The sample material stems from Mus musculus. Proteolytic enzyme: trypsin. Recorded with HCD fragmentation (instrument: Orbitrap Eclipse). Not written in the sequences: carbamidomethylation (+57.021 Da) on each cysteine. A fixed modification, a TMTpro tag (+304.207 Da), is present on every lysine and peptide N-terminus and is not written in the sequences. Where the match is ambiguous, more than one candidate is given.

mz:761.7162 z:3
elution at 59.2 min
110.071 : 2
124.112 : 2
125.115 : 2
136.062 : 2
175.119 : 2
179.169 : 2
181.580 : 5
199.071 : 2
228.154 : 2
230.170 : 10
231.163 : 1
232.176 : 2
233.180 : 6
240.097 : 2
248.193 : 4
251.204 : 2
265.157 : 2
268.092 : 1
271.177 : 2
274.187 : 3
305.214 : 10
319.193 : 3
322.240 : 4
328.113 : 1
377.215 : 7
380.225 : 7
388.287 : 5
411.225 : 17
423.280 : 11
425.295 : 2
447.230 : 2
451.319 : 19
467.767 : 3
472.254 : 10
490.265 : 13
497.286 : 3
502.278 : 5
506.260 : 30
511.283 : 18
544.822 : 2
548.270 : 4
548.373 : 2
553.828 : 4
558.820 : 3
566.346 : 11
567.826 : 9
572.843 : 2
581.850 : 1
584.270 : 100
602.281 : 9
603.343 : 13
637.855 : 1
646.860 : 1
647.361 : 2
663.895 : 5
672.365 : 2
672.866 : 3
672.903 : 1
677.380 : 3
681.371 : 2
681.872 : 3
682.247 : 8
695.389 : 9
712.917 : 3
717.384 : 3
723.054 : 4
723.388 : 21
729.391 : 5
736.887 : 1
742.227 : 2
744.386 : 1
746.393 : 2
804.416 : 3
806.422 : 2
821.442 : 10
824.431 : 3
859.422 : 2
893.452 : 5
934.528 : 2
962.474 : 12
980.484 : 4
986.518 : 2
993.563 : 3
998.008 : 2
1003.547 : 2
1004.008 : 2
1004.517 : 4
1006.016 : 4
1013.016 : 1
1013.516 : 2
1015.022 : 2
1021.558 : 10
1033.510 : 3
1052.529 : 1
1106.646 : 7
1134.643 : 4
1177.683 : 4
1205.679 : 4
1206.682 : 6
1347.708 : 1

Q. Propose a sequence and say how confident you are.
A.
  RASSDLSIASS(ph)EEDK: fairly confident
  RASSDLSIAS(ph)SEEDK: doubtful
The peaks do not settle the modification site.

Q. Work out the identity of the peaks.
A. y1 (451.319) | y2 (566.346) | y3 (695.389) | y4 (824.431) | b1^2 (231.163) | b5 (821.442) | b5^2 (411.225) | b6 (934.528) | b6^2 (467.767) | b7 (1021.558) | b7^2 (511.283) | b8 (1134.643) | b8^2 (567.826) | b9 (1205.679) | b9^2 (603.343) | b10^2 (646.860) | y3-H2O (677.380) | y4-H2O (806.422) | y5-H3PO4 (893.452) | y5-H3PO4^2 (447.230) | y6-H3PO4 (980.484) | b5-NH3 (804.416) | b7-H2O (1003.547) | b7-H2O^2 (502.278) | b8-H2O^2 (558.820) | b10-H2O^2 (637.855) | b11-H3PO4^2 (681.371) | a7 (993.563) | a8 (1106.646) | a9 (1177.683) | intact tag (305.214) | b10^2 13C (647.361) | b11-H3PO4^2 13C (681.872) | b9 13C (1206.682)

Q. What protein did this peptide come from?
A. STE20-like serine/threonine-protein kinase (Slk, O54988), residues 338 to 352.

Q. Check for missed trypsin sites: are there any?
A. The count is 1, after R1.